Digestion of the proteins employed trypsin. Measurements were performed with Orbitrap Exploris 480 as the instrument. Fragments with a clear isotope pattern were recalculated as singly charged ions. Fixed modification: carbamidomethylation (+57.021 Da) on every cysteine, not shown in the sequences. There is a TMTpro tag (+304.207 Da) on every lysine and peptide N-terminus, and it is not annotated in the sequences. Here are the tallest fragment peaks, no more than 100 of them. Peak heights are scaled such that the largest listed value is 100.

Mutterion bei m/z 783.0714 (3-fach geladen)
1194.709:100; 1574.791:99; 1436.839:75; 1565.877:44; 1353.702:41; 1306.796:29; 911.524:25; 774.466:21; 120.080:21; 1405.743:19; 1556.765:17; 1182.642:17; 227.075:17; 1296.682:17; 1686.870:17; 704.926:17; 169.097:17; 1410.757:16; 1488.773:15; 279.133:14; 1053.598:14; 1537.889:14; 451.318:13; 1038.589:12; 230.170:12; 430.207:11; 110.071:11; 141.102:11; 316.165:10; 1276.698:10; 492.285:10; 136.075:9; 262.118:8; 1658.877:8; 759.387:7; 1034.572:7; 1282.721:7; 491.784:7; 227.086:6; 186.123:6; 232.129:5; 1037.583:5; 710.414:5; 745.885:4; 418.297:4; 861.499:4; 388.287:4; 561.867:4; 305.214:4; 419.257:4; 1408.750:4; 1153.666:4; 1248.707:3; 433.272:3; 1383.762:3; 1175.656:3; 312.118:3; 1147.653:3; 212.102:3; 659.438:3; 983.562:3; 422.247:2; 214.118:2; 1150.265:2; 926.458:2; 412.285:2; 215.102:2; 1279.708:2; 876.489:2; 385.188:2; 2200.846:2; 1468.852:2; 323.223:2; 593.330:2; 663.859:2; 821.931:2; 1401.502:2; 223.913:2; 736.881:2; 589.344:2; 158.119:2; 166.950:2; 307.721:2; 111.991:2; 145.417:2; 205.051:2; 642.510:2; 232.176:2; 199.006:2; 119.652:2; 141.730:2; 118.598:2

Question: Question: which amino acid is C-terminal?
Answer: Asparagine (N)

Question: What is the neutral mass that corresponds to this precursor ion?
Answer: 2346.192 Da = 3 × (m/z − 1.00728).

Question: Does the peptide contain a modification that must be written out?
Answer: No modification to report.

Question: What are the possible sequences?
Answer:
  QLLDHAAENGYGLPAFNVN (prob. 0.99)

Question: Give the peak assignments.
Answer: 110.071 imm H, 120.080 imm F, 136.075 imm Y, 214.118 y2-H2O, 215.102 y2-NH3, 232.129 y2, 305.214 whole tag, 316.165 int(PAF), 430.207 int(PAFN), 433.272 b1, 491.784 b6++, 659.438 b3, 774.466 b4, 911.524 b5, 1053.598 b7, 1182.642 b8, 1296.682 b9, 1353.702 b10, 1556.765 b12-NH3, 1658.877 a13, 1686.870 b13

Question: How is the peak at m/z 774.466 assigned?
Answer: What appears at m/z 774.466 is b4, namely the first 4 residues (QLLD), charge 1+.

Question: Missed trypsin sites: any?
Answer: There are none.

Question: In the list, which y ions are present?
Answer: y2.

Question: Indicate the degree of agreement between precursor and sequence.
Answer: Calculated m/z: 783.0716; error: -0.2 ppm.